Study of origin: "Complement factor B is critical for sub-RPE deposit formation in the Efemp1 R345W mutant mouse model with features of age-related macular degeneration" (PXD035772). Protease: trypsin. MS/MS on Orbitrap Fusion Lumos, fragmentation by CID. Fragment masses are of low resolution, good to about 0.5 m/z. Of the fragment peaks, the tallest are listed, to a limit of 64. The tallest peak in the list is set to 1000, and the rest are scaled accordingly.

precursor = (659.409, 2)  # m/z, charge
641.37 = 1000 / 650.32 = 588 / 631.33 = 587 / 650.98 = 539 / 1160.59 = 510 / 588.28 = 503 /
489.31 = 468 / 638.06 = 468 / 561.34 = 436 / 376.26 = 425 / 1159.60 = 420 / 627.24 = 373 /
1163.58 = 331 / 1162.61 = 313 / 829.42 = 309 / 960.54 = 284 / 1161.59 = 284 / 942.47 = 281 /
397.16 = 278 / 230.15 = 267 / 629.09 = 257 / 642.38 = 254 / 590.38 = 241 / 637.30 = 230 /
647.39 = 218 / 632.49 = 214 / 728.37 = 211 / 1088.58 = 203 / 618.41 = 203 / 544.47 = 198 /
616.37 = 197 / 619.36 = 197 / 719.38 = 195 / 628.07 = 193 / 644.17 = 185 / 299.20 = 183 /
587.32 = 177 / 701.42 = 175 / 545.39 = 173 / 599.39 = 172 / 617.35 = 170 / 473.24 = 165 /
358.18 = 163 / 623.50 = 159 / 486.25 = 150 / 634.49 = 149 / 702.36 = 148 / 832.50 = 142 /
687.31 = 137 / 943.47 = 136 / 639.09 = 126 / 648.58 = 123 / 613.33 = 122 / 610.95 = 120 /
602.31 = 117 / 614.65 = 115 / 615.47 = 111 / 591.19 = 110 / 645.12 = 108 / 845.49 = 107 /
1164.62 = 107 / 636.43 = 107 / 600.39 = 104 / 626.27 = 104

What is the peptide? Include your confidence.
(tmt)-QQLETLK(tmt)
How sure: near certain

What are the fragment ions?
y1 376.26; y2 489.31; y3 590.38; y4 719.38; y5 832.50; y6 960.54; b1 358.18; b2 486.25; b3 599.39; b4 728.37; b5 829.42; b6 942.47; y4-H2O 701.42; prec-H2O^2+ 650.32; y3 isotope 591.19; b6 isotope 943.47

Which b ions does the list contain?
b1, b2, b3, b4, b5 and b6.

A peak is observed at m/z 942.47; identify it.
m/z 942.47 is assigned as b6, that is, the first 6 residues (QQLETL), charge 1+.

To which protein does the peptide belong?
DNA-directed RNA polymerase III subunit RPC3 (Polr3c, Q9D483), residues 496 to 502 (not unique: other genes encoding it, 1).

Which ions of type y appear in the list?
y1, y2, y3, y4, y5 and y6.